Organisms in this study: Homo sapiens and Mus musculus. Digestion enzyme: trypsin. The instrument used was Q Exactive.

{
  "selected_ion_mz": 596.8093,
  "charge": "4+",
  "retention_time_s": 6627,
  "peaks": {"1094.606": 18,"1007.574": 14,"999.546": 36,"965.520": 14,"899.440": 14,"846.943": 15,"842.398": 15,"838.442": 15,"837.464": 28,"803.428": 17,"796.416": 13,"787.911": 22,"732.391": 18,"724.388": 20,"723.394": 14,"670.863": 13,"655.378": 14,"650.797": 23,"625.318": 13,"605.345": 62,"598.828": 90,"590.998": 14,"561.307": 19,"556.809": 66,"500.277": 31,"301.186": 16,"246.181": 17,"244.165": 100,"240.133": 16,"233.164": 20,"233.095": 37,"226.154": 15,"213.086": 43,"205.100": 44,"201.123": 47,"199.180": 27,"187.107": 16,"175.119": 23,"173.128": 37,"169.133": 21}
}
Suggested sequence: IKSTMMTQEQIQKEYDALVK
ID confidence: 90%
Formula: C103H174N26O34S2
Calculated monoisotopic mass: 2383.2127 Da
Precursor mass error: -1.9 ppm
Cleavages seen: 6 of 19
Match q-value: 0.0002
Precursor neutral mass: 2383.208 Da
Annotation: 246.18 [y(2)] | 965.52 [y(8)] | 732.39 [y(12)++] | 796.42 [y(13)++] | 846.94 [y(14)++] | 561.31 [b(5)] | 723.39 [y(12)-H2O++] | 787.91 [y(13)-NH3++]